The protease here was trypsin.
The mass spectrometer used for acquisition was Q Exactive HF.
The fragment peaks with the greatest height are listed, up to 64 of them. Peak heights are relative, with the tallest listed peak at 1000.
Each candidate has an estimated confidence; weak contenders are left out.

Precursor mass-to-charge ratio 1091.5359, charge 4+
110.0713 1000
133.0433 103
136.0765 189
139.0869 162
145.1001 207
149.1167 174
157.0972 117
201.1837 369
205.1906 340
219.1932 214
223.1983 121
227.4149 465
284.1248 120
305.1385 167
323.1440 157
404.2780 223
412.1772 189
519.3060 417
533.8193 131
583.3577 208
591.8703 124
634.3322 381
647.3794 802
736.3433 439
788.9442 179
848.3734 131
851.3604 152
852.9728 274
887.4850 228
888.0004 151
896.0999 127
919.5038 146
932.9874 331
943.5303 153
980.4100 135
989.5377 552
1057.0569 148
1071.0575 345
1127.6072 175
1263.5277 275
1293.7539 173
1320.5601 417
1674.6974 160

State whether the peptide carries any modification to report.
Yes, namely an iTRAQ 8-plex tag on the N-terminus, an iTRAQ 8-plex tag on K4, carbamidomethylation on C11 and carbamidomethylation on C30.

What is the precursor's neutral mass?
The expression (m/z − 1.00728) × 4 evaluates to 4362.114 Da.

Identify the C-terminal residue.
Arginine (R)

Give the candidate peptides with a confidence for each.
(+304.21)-VDDK(+304.21)VQPGEQC(+57.02)LYILHANPEQGPGEEDSNC(+57.02)VTR, probability 99%

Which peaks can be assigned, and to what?
y6 at 736.3433, y7 at 851.3604, y8 at 980.4100, y11 at 1263.5277, y12 at 1320.5601, y15 at 1674.6974, b1 at 404.2780, b2 at 519.3060, b3 at 634.3322, b4^2 at 533.8193, b5^2 at 583.3577, b6 at 1293.7539, b6^2 at 647.3794, b9^2 at 788.9442, b10^2 at 852.9728, b11^2 at 932.9874, b12^2 at 989.5377, b13^2 at 1071.0575, b14^2 at 1127.6072, internal-PGE at 284.1248, internal-HAN at 323.1440, imm(H) at 110.0713, imm(C(cam)) at 133.0433, imm(Y) at 136.0765